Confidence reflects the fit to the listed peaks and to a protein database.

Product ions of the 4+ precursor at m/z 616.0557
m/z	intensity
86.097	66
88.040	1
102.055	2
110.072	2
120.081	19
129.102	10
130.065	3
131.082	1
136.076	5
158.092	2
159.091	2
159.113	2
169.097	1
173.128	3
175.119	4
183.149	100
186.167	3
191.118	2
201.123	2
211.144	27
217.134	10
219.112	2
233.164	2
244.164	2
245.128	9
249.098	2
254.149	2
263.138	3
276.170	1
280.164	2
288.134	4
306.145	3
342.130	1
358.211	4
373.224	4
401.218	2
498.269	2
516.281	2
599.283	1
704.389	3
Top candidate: QWLTGFDSVEETVQHSVETIR
Reliability: tentative
Next best: n/a
Ion assignments:
86.097  imm(L/I)
88.040  imm(D)
102.055  imm(E)
110.072  imm(H)
120.081  imm(F)
158.092  y1-NH3
159.091  imm(W)
175.119  y1
288.134  int(TGF-H2O)
306.145  int(TGF)
401.218  int(WLT)
704.389  y6

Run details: The specimen is from Priestia megaterium NBRC 15308 = ATCC 14581. Proteins were digested with trypsin. Spectrometer: Q Exactive.